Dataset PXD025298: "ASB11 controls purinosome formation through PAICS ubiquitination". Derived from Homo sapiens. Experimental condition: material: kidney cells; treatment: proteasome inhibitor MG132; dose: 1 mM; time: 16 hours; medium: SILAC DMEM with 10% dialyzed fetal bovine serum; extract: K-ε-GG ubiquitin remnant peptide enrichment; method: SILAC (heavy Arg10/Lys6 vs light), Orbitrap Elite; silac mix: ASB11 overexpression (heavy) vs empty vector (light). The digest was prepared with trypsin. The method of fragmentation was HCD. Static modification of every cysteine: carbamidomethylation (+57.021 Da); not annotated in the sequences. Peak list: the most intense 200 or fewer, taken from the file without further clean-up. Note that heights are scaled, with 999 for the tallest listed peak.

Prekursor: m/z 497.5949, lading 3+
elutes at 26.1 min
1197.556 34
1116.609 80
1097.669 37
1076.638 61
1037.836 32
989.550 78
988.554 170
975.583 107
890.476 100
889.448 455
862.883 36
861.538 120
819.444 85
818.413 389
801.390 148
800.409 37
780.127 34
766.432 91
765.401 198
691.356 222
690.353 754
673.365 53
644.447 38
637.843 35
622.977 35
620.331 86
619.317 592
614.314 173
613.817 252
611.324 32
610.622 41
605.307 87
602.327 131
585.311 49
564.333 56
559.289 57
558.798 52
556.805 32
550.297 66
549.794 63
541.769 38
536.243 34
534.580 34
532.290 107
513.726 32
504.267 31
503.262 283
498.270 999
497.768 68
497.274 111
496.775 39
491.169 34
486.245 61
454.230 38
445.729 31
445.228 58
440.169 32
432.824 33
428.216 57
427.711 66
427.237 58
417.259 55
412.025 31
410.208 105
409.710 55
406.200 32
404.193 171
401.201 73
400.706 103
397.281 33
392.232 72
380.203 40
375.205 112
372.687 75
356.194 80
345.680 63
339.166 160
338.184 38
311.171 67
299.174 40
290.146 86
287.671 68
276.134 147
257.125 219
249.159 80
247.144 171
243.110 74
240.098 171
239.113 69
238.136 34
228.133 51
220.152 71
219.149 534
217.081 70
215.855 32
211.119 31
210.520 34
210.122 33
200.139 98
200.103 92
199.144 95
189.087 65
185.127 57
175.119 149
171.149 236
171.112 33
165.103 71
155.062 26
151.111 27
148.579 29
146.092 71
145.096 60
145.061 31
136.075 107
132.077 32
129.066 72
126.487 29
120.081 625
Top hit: VFQQVAQASK[GG]DR
Probability correct: 0.99
Precursor error: -0.6 ppm
Intensity explained: 55%
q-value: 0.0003
Source protein: Plasminogen activator inhibitor 1 (SERPINE1, P05121)
Residues: 42-53
Taxon: Homo sapiens
Neutral mass: 1489.763 Da
Annotation: 120.081 immonium F, 171.112 int(VA), 175.119 y1, 200.103 int(AQ), 200.139 int(QV-CO), 219.149 a2, 220.152 a2+i, 228.133 int(QV), 247.144 b2, 257.125 int(QQ), 276.134 int(FQ), 290.146 y2, 299.174 int(QVA), 345.680 y5^2, 356.194 int(QQV), 375.205 b3, 400.706 y6-H2O^2, 401.201 y6-NH3^2, 404.193 int(FQQ), 409.710 y6^2, 427.237 int(QQVA), 445.228 y7^2, 445.729 y7^2+i, 503.262 b4, 504.267 b4+i, 532.290 y3, 549.794 y9-H2O^2, 550.297 y9-H2O^2+i, 558.798 y9^2, 585.311 b5-NH3, 602.327 b5, 613.817 y10-H2O^2, 614.314 y10-H2O^2+i, 619.317 y4, 620.331 y4+i, 673.365 b6, 690.353 y5, 691.356 y5+i, 800.409 y6-H2O, 801.390 y6-NH3, 818.413 y6, 889.448 y7